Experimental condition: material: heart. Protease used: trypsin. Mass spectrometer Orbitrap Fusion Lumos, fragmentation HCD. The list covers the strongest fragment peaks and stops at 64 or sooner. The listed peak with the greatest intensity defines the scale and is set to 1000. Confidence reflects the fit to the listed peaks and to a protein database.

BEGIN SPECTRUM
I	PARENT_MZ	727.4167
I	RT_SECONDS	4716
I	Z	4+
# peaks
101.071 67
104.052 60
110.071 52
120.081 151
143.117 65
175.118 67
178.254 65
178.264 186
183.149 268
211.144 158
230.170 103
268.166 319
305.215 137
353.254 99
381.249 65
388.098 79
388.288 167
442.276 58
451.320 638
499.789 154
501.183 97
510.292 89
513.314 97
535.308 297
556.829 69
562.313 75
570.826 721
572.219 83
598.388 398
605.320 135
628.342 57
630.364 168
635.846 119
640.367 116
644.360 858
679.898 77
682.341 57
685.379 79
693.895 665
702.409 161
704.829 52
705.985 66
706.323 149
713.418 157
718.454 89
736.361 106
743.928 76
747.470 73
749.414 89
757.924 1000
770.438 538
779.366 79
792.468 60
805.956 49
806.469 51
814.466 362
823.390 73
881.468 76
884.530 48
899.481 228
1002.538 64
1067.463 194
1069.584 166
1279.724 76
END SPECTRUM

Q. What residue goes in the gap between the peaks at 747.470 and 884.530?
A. A residue mass of 137.059, that of histidine (H), matches the observed gap of 137.060.

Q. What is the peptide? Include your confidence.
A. {"SK(tmtpro)LNHNAAFVQIPIGLEGDFK(tmtpro)": "firm, 99%"}

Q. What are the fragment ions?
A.
| m/z | ion |
|---|---|
| 101.07 | Q immonium |
| 110.07 | H immonium |
| 120.08 | F immonium |
| 183.15 | int(IP-CO) |
| 211.14 | int(IP) |
| 268.17 | int(PIG) |
| 305.22 | whole tag |
| 381.25 | int(IPIG) |
| 451.32 | y1 |
| 499.79 | b6++ |
| 510.29 | int(PIGLE) |
| 535.31 | b7++ |
| 562.31 | b8-NH3++ |
| 570.83 | b8++ |
| 598.39 | y2 |
| 635.85 | b9-NH3++ |
| 640.37 | y9++ |
| 644.36 | b9++ |
| 685.38 | b10-NH3++ |
| 693.90 | b10++ |
| 713.42 | y3 |
| 747.47 | b4 |
| 749.41 | b11-NH3++ |
| 757.92 | b11++ |
| 770.44 | y4 |
| 805.96 | b12-NH3++ |
| 814.47 | b12++ |
| 881.47 | y5-H2O |
| 884.53 | b5 |
| 899.48 | y5 |
| 1069.58 | y7 |
| 1279.72 | y9 |